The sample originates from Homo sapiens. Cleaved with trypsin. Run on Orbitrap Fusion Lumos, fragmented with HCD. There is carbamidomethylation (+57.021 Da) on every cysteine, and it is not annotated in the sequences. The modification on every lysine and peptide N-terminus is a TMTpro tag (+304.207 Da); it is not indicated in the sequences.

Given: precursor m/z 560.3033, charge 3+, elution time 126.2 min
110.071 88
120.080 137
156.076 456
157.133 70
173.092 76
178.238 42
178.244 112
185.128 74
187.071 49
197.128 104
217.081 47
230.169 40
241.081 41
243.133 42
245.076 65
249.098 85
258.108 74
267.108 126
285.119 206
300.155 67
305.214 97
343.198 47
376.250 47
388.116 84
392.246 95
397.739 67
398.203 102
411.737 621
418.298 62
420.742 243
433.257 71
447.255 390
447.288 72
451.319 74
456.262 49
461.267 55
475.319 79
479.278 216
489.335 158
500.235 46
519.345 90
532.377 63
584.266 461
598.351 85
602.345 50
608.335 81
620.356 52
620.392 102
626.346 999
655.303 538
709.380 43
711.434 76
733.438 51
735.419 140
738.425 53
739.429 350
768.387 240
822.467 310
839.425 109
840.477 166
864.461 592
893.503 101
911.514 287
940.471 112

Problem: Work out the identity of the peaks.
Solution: y1 (156.076), y2 (285.119), y3 (398.203), y5 (584.266), y6 (655.303), y7 (768.387), y8 (839.425), y9 (940.471), b1 (392.246), b2 (479.278), b3 (626.346), b4 (739.429), b5 (840.477), b6 (911.514), y2-H2O (267.108), b2-H2O (461.267), b3-H2O (608.335), b5-H2O (822.467), b6-H2O (893.503), a3 (598.351), a4 (711.434), internal AL-CO (157.133), internal TA (173.092), internal AL (185.128), internal GE (187.071), internal EL (243.133), internal AGE (258.108), internal GEL (300.155), imm. H (110.071), imm. F (120.080), whole tag (305.214)

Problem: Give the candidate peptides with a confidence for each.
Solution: SSFITALAGELEH (0.99)

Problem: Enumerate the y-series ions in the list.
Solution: y1, y2, y3, y5, y6, y7, y8 and y9.

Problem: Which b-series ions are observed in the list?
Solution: b1, b2, b3, b4, b5 and b6.

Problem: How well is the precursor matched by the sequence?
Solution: Calculation gives m/z 560.3039, hence an error of -1.1 ppm.

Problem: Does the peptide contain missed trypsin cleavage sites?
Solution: Zero missed sites.